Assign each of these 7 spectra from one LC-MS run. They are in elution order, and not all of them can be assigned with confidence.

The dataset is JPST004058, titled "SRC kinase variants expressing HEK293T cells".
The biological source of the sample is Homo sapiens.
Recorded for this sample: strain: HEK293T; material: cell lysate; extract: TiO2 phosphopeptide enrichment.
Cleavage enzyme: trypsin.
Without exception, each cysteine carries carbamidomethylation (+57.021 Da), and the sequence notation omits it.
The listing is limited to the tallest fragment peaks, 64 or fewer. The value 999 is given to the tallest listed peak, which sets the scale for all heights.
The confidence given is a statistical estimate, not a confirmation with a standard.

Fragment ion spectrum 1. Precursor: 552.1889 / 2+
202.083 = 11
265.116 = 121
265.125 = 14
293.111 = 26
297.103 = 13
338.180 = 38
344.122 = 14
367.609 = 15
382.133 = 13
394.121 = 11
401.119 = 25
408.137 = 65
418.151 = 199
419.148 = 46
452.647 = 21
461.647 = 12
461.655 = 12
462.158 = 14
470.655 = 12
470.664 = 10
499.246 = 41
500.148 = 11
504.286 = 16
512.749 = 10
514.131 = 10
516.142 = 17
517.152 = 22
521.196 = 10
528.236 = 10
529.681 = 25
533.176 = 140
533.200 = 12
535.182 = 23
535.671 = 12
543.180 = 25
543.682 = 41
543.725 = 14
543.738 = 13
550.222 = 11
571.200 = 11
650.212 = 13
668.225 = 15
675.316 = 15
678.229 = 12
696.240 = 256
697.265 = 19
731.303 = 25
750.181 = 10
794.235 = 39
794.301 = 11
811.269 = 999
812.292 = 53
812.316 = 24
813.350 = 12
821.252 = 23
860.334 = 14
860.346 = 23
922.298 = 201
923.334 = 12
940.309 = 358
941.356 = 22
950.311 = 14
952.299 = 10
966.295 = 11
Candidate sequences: {"YEDYDY(ph)R": "confident"}
Calculated monoisotopic mass: 1102.3645 Da | Explained intensity: 77% | Bonds covered: 5 of 6 | Protein: Transformer-2 protein homolog alpha (TRA2A, Q13595) | Taxon: Homo sapiens
Interpreted peaks: [(418.151, "y2"), (533.176, "y3"), (696.240, "y4"), (811.269, "y5"), (940.309, "y6"), (470.655, "y6^2+"), (293.111, "b2"), (408.137, "b3"), (571.200, "b4"), (401.119, "y2-NH3"), (516.142, "y3-NH3"), (678.229, "y4-H2O"), (794.235, "y5-NH3"), (922.298, "y6-H2O"), (461.655, "y6-H2O^2+"), (668.225, "b5-H2O"), (265.116, "a2"), (543.180, "prec-H2O^2+"), (543.682, "prec-NH3^2+")]

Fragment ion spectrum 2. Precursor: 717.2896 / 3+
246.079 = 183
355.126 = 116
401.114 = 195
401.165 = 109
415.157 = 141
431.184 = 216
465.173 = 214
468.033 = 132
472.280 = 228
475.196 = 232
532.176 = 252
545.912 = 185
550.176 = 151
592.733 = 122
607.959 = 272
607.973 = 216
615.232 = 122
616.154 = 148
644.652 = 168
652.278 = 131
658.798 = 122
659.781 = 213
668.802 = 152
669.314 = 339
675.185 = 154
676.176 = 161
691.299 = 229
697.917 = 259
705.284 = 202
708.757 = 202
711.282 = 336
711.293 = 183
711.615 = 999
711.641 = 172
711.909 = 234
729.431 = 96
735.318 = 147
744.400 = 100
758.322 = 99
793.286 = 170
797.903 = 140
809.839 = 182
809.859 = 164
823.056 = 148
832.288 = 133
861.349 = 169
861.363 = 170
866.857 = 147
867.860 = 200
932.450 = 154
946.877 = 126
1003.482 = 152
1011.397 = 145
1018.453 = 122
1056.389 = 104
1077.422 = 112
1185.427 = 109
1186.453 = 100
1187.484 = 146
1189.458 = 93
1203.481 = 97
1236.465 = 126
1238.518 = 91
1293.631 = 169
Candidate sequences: {"QECNCRPQESPY(ph)VSGMK": "fairly confident"}
Calculated monoisotopic mass: 2148.8428 Da | Explained intensity: 31% | Bonds covered: 6 of 16 | Protein: Probable E3 ubiquitin-protein ligase MID2 (MID2, Q9UJV3) | Taxon: Homo sapiens
Interpreted peaks: [(861.363, "y7"), (431.184, "y7^2+"), (1077.422, "y9"), (809.839, "y13^2+"), (866.857, "y14^2+"), (946.877, "y15^2+"), (1011.397, "y16^2+"), (532.176, "b4"), (1187.484, "y10-H2O"), (401.114, "b3-NH3"), (675.185, "b5-NH3"), (1056.389, "b8-NH3"), (1185.427, "b9-NH3"), (592.733, "b9-H2O^2+"), (711.282, "prec-H2O^3+"), (711.615, "prec-NH3^3+")]

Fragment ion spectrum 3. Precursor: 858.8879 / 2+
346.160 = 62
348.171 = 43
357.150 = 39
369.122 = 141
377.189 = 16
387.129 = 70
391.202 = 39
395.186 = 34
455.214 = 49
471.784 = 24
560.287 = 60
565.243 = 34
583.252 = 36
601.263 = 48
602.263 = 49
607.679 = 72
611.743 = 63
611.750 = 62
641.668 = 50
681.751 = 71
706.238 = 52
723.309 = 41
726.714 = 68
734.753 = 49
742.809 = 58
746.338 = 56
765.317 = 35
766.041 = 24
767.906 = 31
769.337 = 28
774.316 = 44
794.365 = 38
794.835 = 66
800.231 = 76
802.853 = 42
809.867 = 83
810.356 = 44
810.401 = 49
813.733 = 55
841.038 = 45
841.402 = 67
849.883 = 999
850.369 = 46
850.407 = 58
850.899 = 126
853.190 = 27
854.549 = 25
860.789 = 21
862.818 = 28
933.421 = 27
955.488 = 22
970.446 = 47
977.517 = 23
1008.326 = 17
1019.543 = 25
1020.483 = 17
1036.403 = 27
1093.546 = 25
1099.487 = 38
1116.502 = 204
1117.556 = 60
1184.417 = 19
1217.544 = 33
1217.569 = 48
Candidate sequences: {"EPCITPSGITY(ph)DRK": "tentative", "EPCITPSGIT(ph)YDRK": "doubtful", "EPCITPS(ph)GITYDRK": "doubtful"}
Protein: E3 ubiquitin-protein ligase CHIP (STUB1, Q9UNE7) | Taxon: Homo sapiens
Interpreted peaks for the first candidate: [(1116.502, "y9"), (1217.544, "y10"), (794.365, "y13^2+"), (387.129, "b3"), (601.263, "b5"), (1099.487, "y9-NH3"), (369.122, "b3-H2O"), (583.252, "b5-H2O"), (849.883, "prec-H2O^2+"), (850.369, "prec-NH3^2+")]

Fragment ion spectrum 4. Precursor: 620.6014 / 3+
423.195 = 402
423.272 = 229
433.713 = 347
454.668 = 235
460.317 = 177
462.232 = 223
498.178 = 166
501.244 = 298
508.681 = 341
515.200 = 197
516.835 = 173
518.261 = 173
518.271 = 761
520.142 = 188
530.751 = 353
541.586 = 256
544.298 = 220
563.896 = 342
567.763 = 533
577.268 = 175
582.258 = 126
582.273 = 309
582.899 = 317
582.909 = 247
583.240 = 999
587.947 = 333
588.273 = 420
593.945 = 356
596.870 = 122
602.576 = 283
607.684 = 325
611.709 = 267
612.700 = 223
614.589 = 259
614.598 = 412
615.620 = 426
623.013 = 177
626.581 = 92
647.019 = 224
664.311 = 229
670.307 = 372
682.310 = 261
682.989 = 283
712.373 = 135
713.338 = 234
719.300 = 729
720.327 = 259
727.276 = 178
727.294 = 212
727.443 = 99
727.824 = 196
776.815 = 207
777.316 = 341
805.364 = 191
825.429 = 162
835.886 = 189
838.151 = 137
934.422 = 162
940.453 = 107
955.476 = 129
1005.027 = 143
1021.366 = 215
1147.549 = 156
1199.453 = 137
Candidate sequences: {"LGHDPYRLT(ph)PDPY(ph)R": "fairly confident"}
Calculated monoisotopic mass: 1858.7805 Da | Explained intensity: 30% | Bonds covered: 7 of 13 | Protein: Protein SON (SON, P18583) | Taxon: Homo sapiens
Interpreted peaks: [(515.200, "y3"), (727.276, "y5"), (1021.366, "y7"), (719.300, "y10^2+"), (776.815, "y11^2+"), (563.896, "y12^3+"), (582.899, "y13^3+"), (423.195, "b4"), (498.178, "y3-NH3"), (670.307, "y10-H3PO4^2+"), (727.824, "y11-H3PO4^2+"), (518.271, "b9-H3PO4^2+"), (587.947, "prec-H3PO4^3+"), (614.598, "prec-H2O^3+"), (777.316, "y11^2+ 13C")]

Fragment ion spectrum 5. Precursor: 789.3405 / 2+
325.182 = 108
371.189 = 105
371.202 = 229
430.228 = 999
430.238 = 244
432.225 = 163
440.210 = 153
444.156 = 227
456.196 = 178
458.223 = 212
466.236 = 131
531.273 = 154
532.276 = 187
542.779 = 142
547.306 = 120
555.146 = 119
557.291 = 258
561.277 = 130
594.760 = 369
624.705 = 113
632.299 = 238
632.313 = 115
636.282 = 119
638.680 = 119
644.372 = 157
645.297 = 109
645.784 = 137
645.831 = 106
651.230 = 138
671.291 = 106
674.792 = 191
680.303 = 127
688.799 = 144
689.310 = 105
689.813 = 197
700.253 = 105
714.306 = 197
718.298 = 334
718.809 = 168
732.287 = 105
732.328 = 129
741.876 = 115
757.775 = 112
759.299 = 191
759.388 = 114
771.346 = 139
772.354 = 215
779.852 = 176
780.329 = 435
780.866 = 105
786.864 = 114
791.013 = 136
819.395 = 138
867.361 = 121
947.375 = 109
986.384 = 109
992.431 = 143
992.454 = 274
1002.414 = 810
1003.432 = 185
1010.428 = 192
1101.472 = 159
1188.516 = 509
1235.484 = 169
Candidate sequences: {"AASIY(ph)SSWAEEQR": "confident"}
Calculated monoisotopic mass: 1576.6559 Da | Explained intensity: 16% | Bonds covered: 7 of 12 | Protein: Golgi-specific brefeldin A-resistance guanine nucleotide exchange factor 1 (GBF1, Q92538) | Taxon: Homo sapiens
Interpreted peaks: [(432.225, "y3"), (561.277, "y4"), (632.299, "y5"), (992.454, "y8"), (1235.484, "y9"), (674.792, "y10^2+"), (718.298, "y11^2+"), (780.329, "prec-H2O^2+")]

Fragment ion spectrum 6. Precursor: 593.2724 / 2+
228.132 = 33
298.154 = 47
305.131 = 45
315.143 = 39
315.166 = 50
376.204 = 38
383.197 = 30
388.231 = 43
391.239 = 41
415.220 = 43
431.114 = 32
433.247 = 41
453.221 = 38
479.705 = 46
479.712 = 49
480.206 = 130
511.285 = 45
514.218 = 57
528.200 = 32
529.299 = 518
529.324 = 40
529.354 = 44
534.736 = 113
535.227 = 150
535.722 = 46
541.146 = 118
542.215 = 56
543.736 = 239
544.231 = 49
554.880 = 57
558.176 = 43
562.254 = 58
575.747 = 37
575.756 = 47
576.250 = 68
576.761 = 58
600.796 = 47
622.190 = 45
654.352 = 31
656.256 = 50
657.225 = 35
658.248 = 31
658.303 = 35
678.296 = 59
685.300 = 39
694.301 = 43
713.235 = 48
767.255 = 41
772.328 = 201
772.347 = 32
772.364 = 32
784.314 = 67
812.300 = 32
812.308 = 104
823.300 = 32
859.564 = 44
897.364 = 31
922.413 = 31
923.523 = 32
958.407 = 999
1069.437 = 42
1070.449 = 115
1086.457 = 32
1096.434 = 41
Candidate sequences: {"VQWY(ph)PEGVK": "confident"}
Calculated monoisotopic mass: 1184.5267 Da | Explained intensity: 51% | Bonds covered: 4 of 8 | Protein: (E3-independent) E2 ubiquitin-conjugating enzyme (UBE2O, Q9C0C9) | Taxon: Homo sapiens
Interpreted peaks: [(529.299, "y5"), (772.328, "y6"), (958.407, "y7"), (479.705, "y7^2+"), (1086.457, "y8"), (543.736, "y8^2+"), (228.132, "b2"), (415.220, "y4-NH3"), (511.285, "y5-H2O"), (1069.437, "y8-NH3"), (534.736, "y8-H2O^2+"), (535.227, "y8-NH3^2+"), (315.143, "internal-QW"), (558.176, "internal-QWY(ph)")]

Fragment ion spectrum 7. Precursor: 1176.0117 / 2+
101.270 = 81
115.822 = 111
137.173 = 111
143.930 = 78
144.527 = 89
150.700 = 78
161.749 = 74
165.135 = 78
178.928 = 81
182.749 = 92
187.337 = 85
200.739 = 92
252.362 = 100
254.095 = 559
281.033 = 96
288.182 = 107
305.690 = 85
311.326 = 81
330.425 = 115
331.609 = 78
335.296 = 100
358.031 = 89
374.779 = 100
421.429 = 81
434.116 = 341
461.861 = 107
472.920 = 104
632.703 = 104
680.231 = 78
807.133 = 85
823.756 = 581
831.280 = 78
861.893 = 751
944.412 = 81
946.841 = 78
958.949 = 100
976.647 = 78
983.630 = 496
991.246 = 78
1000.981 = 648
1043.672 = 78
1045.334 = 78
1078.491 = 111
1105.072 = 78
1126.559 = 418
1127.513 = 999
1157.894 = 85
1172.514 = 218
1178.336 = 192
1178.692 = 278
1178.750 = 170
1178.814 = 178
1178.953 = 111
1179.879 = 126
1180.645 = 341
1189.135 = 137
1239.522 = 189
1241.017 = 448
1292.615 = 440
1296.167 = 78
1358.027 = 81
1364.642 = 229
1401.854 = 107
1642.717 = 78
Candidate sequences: {"DHT(ph)PSQELALTQSVGGDSSADR": "tentative", "DHTPS(ph)QELALTQSVGGDSSADR": "doubtful"}
Interpreted peaks for the first candidate: [(1078.491, "y11"), (1292.615, "y13"), (1172.514, "b10"), (1000.981, "y20-H3PO4^2+")]